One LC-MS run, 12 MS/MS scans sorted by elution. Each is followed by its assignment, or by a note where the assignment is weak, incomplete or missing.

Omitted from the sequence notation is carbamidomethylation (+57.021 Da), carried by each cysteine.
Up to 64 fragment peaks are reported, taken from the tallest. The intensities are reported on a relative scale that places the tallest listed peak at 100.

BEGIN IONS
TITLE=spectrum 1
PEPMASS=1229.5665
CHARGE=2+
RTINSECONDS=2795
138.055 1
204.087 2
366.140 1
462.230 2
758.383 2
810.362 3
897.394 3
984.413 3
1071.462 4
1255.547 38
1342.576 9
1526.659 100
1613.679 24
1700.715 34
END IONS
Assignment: LLQSASSASSPSSPSSSSSSSSGTER
ID confidence: 90%
Theoretical neutral mass: 2457.1103 Da
Mass error: +3.3 ppm
Explained intensity: 98%
Taxon: Toxoplasma gondii
Observed mass: 2457.118 Da
Residues the ladder does not order: L1-A8, P11-S12, P14-S15, G23-R26
Assigned peaks:
462.230  y4
810.362  y8
897.394  y9
984.413  y10
1071.462  y11
1255.547  y13
1342.576  y14
1526.659  y16
1613.679  y17
1700.715  y18

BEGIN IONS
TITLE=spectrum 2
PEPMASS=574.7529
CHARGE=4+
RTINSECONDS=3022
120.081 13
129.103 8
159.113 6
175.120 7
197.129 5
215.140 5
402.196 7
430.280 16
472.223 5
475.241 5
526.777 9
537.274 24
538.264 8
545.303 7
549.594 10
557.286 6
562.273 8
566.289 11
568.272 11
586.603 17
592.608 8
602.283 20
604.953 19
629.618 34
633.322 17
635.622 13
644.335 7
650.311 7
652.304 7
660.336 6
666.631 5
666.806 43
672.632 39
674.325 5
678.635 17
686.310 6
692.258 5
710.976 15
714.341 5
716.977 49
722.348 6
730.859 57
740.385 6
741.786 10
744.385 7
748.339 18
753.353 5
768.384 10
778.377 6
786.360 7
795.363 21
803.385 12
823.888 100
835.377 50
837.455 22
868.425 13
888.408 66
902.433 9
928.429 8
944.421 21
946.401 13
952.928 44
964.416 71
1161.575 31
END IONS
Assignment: FDEEEGEKEEEREDDIAAR
ID confidence: 99%
Theoretical neutral mass: 2294.9775 Da
Mass error: +2.2 ppm
Explained intensity: 45%
Taxon: Toxoplasma gondii
Observed mass: 2294.982 Da
Residues the ladder does not order: G6-E7, E10-E13, I16-A18
Assigned peaks:
120.081  immonium F
175.120  y1
430.280  y4
545.303  y5
549.594  y14+++
592.608  y15+++
602.283  y10++
635.622  y16+++
660.336  y6
666.806  y11++
678.635  y17+++
716.977  y18+++
722.348  y12-NH3++
730.859  y12++
786.360  y13-H2O++
823.888  y14++
888.408  y15++
944.421  y16-NH3++
952.928  y16++

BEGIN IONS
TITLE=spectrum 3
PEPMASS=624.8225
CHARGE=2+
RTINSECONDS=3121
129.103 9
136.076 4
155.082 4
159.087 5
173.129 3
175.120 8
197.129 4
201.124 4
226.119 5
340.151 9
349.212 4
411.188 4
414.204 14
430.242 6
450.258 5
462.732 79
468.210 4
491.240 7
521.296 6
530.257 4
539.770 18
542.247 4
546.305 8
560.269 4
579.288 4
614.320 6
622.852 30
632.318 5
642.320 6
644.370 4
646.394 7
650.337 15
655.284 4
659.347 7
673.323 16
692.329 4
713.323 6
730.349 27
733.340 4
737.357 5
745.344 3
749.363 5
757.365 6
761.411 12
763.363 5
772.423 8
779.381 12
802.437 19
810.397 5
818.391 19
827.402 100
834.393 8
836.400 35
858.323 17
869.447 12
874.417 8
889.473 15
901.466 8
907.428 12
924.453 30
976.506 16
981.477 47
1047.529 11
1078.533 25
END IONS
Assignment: GLPGPPGPQGESR
ID confidence: 99%
Theoretical neutral mass: 1247.6258 Da
Mass error: +3.7 ppm
Explained intensity: 49%
Taxon: Homo sapiens
Observed mass: 1247.630 Da
Residues the ladder does not order: G1-L2, P8-S12
Assigned peaks:
155.082  int(PG)
175.120  y1
226.119  int(PQ)
414.204  y8++
462.732  y9++
491.240  y10++
539.770  y11++
673.323  y6
713.323  y7-NH3
730.349  y7
827.402  y8
907.428  y9-NH3
924.453  y9
981.477  y10
1078.533  y11

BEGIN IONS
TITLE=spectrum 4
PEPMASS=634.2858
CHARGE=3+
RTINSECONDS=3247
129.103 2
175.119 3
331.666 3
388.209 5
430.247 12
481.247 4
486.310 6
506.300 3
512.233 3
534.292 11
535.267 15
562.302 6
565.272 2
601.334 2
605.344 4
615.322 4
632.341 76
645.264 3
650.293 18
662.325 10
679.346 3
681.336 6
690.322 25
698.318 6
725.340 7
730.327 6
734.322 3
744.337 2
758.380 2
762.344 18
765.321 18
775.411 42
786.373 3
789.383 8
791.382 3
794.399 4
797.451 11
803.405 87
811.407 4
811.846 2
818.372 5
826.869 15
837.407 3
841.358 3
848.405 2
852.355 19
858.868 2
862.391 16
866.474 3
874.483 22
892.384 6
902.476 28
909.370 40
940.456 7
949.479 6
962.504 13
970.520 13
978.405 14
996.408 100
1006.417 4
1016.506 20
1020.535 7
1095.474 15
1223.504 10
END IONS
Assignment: LAEQAERYDEMAEAM(ox)K
ID confidence: 70%
Could also be: LAEQAERYDEM(ox)AEAMK (20%)
Taxon: Toxoplasma gondii
Observed mass: 1899.836 Da
Assigned peaks, assuming the first:
129.103  y1-H2O
481.247  b8++
565.272  y5
698.318  y12-CH4SO++
730.327  y12++
826.869  y14-CH4SO++
858.868  y14++

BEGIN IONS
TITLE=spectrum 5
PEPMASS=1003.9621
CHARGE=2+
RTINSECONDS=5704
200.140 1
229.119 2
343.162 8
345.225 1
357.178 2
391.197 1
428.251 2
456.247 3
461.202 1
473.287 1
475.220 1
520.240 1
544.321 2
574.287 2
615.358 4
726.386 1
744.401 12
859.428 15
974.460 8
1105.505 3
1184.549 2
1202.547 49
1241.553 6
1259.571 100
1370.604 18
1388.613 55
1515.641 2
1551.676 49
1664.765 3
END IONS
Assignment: VENLYEGPMDDEAAQGIR
ID confidence: 99%
Theoretical neutral mass: 2005.9051 Da
Mass error: +2.3 ppm
Explained intensity: 98%
Taxon: Toxoplasma gondii
Observed mass: 2005.910 Da
Residues the ladder does not order: V1-E2, G16-R18
Assigned peaks:
229.119  b2
343.162  b3
345.225  y3
357.178  int(ENL)
391.197  int(NLY)
428.251  a4
456.247  b4
473.287  y4
520.240  int(ENLY)
544.321  y5
615.358  y6
726.386  y7-H2O
744.401  y7
859.428  y8
974.460  y9
1105.505  y10
1184.549  y11-H2O
1202.547  y11
1241.553  y12-H2O
1259.571  y12
1370.604  y13-H2O
1388.613  y13
1551.676  y14
1664.765  y15

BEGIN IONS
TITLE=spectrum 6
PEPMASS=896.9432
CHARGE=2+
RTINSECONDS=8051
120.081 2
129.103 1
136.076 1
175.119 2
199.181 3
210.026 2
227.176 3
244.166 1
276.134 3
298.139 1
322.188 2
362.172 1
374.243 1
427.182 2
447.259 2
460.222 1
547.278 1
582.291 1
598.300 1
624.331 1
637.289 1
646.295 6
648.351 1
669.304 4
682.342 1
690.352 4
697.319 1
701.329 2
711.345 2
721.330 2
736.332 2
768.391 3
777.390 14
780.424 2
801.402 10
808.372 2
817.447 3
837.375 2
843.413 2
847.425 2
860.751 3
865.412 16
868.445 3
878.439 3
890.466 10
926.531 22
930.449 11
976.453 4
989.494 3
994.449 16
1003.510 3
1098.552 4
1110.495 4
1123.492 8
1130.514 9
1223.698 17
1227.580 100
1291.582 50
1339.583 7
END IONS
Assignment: LIFQPAEEGGGGALM(ox)MR
ID confidence: 50%
Could also be: LIFQPAEEGGGGALMM(ox)R (50%)
Taxon: Toxoplasma gondii
Observed mass: 1791.872 Da
Assigned peaks, assuming the first:
120.081  immonium F
175.119  y1
199.181  a2
227.176  b2
276.134  int(FQ)
298.139  int(PAE)
374.243  b3
427.182  int(PAEE)
637.289  y13-H2O++
646.295  y13++
801.402  y9-CH4SO
865.412  y9
930.449  y10-CH4SO
994.449  y10
1123.492  y11
1227.580  y13-CH4SO
1291.582  y13

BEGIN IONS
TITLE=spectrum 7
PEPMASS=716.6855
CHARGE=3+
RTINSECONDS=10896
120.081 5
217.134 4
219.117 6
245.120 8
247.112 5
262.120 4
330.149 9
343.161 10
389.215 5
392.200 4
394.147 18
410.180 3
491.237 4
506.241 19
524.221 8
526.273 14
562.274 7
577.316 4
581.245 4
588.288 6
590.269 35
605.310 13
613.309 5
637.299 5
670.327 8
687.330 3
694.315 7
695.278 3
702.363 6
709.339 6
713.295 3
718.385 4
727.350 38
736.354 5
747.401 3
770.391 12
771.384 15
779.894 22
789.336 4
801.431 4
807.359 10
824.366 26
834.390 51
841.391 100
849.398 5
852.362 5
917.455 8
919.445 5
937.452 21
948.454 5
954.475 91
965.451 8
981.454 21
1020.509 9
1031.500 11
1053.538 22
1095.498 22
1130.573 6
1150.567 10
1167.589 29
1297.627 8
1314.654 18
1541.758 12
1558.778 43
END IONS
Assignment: M(ox)VM(ox)PVPFFNVINGGSHAGNK
ID confidence: 99%
Theoretical neutral mass: 2147.0292 Da
Mass error: +2.5 ppm
Explained intensity: 84%
Taxon: Toxoplasma gondii
Observed mass: 2147.035 Da
Residues the ladder does not order: M1-V2, P4-V5, P6-F7, A17-K20
Assigned peaks:
120.081  immonium F
219.117  a2
247.112  b2
262.120  int(FN)
330.149  b3-CH4SO
389.215  y4
392.200  int(PFF)
394.147  b3
506.241  int(PFFN)
526.273  y5
562.274  a5
590.269  b5
605.310  int(PFFNV)
613.309  y6
670.327  y7
702.363  int(PVPFFN)
709.339  y8-H2O
727.350  y8
770.391  b7-CH4SO
771.384  y15-NH3++
779.894  y15++
824.366  y9-NH3
834.390  b7
841.391  y9
917.455  b8-CH4SO
937.452  y10-NH3
954.475  y10
981.454  b8
1031.500  b9-CH4SO
1053.538  y11
1095.498  b9
1130.573  b10-CH4SO
1150.567  y12-NH3
1167.589  y12
1297.627  y13-NH3
1314.654  y13
1541.758  y15-NH3
1558.778  y15

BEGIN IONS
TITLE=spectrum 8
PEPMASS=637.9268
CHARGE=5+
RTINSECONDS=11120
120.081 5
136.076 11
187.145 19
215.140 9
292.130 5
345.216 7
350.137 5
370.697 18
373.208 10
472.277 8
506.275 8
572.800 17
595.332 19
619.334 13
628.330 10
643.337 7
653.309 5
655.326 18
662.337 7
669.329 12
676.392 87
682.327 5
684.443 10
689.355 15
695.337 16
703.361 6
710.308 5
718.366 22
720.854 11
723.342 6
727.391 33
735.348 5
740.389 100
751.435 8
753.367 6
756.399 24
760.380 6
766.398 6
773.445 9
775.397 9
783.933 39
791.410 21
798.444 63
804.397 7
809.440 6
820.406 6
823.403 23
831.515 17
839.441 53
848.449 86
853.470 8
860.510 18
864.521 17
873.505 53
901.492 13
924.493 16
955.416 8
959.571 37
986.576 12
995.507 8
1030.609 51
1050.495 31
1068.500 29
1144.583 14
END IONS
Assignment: TTGIVLDSGDGVSHTVPIYEGYALPHAIM(ox)R
ID confidence: 90%
Theoretical neutral mass: 3184.5863 Da
Mass error: +3.5 ppm
Explained intensity: 27%
Taxon: Toxoplasma gondii
Observed mass: 3184.598 Da
Residues the ladder does not order: T1-I4, L6-T15, V16-P17, I18-E20, G21-A23, A27-R30
Assigned peaks:
136.076  immonium Y
370.697  y6++
373.208  b4
472.277  b5
506.275  y4
572.800  y10++
643.337  y5
676.392  y6-CH4SO
720.854  b15++
740.389  y6
766.398  y13-H2O++
775.397  y13++
853.470  y7
860.510  y8-CH4SO
1144.583  y10

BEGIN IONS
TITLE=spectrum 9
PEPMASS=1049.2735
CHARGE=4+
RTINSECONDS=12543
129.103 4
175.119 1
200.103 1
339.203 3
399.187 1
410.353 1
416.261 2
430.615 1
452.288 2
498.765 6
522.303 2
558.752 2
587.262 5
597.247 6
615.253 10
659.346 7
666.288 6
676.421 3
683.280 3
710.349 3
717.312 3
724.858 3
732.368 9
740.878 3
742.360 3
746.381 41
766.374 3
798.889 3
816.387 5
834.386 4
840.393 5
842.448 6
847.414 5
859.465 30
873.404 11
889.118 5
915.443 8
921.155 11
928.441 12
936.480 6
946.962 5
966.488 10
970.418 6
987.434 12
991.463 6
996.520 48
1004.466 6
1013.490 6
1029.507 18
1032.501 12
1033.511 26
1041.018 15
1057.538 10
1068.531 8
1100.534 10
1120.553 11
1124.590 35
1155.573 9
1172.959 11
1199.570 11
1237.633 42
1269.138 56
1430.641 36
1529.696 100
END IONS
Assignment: ESFNHPQFQTDVVKPLQLETIM(ox)DQEVQHLSGGELQR
ID confidence: 90%
Theoretical neutral mass: 4193.0488 Da
Mass error: +3.8 ppm
Explained intensity: 59%
Taxon: Toxoplasma gondii
Observed mass: 4193.065 Da
Residues the ladder does not order: E1-H5, P6-F8, Q9-D11, P15-T20, I21-D23, Q24-V26, G31-E33, L34-Q35
Assigned peaks:
175.119  y1
339.203  int(PLQ)
416.261  y3
452.288  int(PLQL)
498.765  y9++
587.262  a5
597.247  b5-H2O
615.253  b5
659.346  y6
666.288  b11++
732.368  y13-NH3++
740.878  y13++
746.381  y7
842.448  y8-NH3
859.465  y8
889.118  y23+++
928.441  y16++
970.418  b8-NH3
987.434  b8
996.520  y9
1124.590  y10
1269.138  y22++
1430.641  b12
1529.696  b13

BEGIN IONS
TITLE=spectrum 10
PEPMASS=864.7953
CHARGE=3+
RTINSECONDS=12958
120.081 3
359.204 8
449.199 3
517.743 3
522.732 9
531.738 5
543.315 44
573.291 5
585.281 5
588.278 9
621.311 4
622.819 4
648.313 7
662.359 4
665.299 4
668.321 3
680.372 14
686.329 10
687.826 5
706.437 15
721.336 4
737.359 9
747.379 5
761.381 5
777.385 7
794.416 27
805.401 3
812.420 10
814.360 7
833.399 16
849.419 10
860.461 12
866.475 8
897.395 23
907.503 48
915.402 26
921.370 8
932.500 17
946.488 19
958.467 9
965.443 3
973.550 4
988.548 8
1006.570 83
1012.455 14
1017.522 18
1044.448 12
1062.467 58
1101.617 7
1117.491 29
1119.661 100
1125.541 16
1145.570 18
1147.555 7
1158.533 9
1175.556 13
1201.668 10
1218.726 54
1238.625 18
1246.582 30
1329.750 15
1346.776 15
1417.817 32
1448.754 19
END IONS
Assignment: NDPAKGCATFLAQVIVLNHPGEIK
ID confidence: 99%
Theoretical neutral mass: 2591.3530 Da
Mass error: +4.3 ppm
Explained intensity: 66%
Taxon: Toxoplasma gondii
Observed mass: 2591.364 Da
Residues the ladder does not order: N1-A8, P20-K24
Assigned peaks:
120.081  immonium F
449.199  b9-H2O++
522.732  b10-H2O++
531.738  b10++
543.315  y5
585.281  int(PAKGCA)
588.278  b11++
662.359  y6-H2O
680.372  y6
687.826  b13++
737.359  b14++
777.385  y7-NH3
794.416  y7
814.360  b8
897.395  b9-H2O
907.503  y8
915.402  b9
988.548  y9-H2O
1006.570  y9
1044.448  b10-H2O
1062.467  b10
1119.661  y10
1147.555  a11
1158.533  b11-NH3
1175.556  b11
1218.726  y11
1246.582  b12
1329.750  y12-NH3
1346.776  y12
1417.817  y13

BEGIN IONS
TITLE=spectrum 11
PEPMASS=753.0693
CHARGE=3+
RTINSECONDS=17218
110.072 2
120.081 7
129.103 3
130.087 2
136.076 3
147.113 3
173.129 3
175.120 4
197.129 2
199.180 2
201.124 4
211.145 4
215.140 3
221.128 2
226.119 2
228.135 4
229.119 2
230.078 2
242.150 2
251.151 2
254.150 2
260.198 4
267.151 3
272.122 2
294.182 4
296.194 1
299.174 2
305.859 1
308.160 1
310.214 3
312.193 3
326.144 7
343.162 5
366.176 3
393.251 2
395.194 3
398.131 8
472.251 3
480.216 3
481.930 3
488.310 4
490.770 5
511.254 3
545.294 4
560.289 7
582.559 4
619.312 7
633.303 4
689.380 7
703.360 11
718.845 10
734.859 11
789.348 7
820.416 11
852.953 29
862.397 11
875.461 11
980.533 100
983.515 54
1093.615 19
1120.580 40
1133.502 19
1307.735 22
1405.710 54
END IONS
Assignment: LNDPITVVGDIHGQFYDLLK
ID confidence: 90%
Theoretical neutral mass: 2256.1790 Da
Mass error: +3.1 ppm
Explained intensity: 41%
Observed mass: 2256.186 Da
Residues the ladder does not order: L1-N2, P4-I5, T6-V8, G9-I11, G13-Y16, D17-L18
Assigned peaks:
110.072  immonium H
120.081  immonium F
129.103  y1-H2O
130.087  y1-NH3
136.076  immonium Y
147.113  y1
228.135  b2
260.198  y2
272.122  int(VGD)
294.182  int(PIT-H2O)
312.193  int(PIT)
343.162  b3
366.176  int(DIH)
488.310  y4
703.360  y12++
852.953  y15++
983.515  y8
1120.580  y9
1405.710  y12

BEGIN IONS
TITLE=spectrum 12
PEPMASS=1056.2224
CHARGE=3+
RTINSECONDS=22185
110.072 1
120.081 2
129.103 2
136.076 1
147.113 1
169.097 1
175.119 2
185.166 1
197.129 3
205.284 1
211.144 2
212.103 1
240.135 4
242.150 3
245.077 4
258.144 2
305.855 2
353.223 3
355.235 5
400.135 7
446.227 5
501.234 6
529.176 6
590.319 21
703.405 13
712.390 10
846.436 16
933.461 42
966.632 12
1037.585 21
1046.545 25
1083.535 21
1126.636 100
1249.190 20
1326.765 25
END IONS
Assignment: QILLEDLEEAGASGVEDASLAPAALLSQVEK
ID confidence: 90%
Theoretical neutral mass: 3165.6293 Da
Mass error: +5.1 ppm
Explained intensity: 23%
Observed mass: 3165.645 Da
Residues the ladder does not order: Q1-I2, L4-D6, L7-A18, S19-L25, S27-E30
Assigned peaks:
129.103  y1-H2O
147.113  y1
169.097  int(AP)
240.135  int(APA)
242.150  b2
245.077  int(ED)
258.144  y2-H2O
355.235  b3
590.319  y5
703.405  y6
712.390  b6
1326.765  y13

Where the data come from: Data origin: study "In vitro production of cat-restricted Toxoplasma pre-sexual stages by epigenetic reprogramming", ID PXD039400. Species in the dataset: Homo sapiens and Toxoplasma gondii RH. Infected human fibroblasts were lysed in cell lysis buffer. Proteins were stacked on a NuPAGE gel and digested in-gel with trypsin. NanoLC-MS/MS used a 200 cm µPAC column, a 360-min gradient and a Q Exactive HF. The sample: strain: RH AP2XII-1 mAID / AP2XI-2 mAID; material: infected human foreskin fibroblast cells; genotype: AP2XII-1 and AP2XI-2 conditional double knockdown (auxin-inducible degron); treatment: indole-3-acetic acid (AP2 depletion); time: 48 h; medium: DMEM with 10% fetal bovine serum. For digestion, trypsin was used. The measurements were made on Q Exactive HF.